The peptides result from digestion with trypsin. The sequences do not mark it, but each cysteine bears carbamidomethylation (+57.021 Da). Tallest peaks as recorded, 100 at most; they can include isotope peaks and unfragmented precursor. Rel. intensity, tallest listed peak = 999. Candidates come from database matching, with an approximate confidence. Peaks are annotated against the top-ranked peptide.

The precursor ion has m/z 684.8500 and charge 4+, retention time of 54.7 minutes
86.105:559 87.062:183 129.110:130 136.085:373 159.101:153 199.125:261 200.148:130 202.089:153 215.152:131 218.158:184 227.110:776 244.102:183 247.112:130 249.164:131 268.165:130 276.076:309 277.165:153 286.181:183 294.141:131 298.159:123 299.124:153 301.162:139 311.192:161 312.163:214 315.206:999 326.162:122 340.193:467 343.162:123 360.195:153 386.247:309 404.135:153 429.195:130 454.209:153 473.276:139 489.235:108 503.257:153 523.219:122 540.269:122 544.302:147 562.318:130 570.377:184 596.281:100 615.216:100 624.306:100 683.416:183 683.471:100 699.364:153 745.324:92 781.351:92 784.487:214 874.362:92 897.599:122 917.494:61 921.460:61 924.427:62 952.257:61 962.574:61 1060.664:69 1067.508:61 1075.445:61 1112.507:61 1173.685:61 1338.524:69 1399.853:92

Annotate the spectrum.
y2+ +AK = 218.158, y3+ +P = 315.206, y4+ +A = 386.247, y6+ +AL = 570.377, y8+ +TL = 784.487, y9+ +I = 897.599, y10+ +Y = 1060.664, y11+ +I = 1173.685, y13+ +PE = 1399.853, b2+ +EN = 244.102, b6+ = 745.324, b7+ +E = 874.362, y2-H2O+ = 200.148, y6-NH3++ = 277.165, b4-H2O+ = 454.209, b5-NH3+ = 615.216, TLA internal = 286.181, SNV internal = 301.162, PEI internal = 340.193, PEIY internal = 503.257

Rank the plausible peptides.
- ENIDCIEYSNVPEIYITLALAPAK (0.99)

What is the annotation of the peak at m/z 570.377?
Identity of m/z 570.377: y6+ - the last 6 residues (ALAPAK), charge 1+.

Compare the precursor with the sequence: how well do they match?
The error is -0.7 ppm relative to the theoretical m/z of 684.8505.